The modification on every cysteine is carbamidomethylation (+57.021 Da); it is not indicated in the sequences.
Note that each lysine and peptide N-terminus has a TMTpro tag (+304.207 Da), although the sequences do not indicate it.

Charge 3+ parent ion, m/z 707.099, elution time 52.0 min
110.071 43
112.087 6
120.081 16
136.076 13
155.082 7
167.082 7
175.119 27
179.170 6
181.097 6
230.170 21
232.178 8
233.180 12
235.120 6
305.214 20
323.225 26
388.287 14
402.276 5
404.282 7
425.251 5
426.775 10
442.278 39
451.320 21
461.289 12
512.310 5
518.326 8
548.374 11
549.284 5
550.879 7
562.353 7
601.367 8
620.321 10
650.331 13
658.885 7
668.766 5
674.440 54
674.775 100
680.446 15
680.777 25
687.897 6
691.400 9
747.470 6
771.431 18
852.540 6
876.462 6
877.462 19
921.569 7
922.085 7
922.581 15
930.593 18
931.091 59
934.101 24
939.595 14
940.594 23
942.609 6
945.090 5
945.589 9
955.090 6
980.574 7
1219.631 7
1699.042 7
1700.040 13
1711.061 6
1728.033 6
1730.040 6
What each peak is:
112.09 R-NH3 immonium
175.12 y1
305.21 cleaved tag
425.25 y4-NH3
426.78 b2²⁺
442.28 y4
461.29 b3-H3PO4²⁺
550.88 y7²⁺
674.44 precursor-H3PO4³⁺
674.78 precursor-H3PO4³⁺ 13C
852.54 b2
921.57 b3-H3PO4
Best match: KDS[+79.9663]LLKPGLR - 90%
Chemical formula: C74[13C]21H167N18[15N]6O26P | Backbone bonds with an ion: 4 of 9 | Protein match: Leucine-rich repeat and calponin homology domain-containing protein 4 (LRCH4, O75427) | Species: Homo sapiens | Neutral mass: 2118.275 Da | Residues the ladder does not order: K1-D2, L4-K6, P7-L9

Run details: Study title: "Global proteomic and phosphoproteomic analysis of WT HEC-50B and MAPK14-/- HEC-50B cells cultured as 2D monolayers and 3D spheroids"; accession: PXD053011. Sample organism: Homo sapiens. Experimental condition: strain: HEC-50B; material: cells; time: 12 days culture; extract: phosphopeptides (Fe-NTA enrichment); mixed conditions: wild type and MAPK14 knockout, 2D monolayer and 3D spheroid; fraction: 3. Proteins were subjected to digestion with trypsin. Acquired on Orbitrap Exploris 480 with HCD.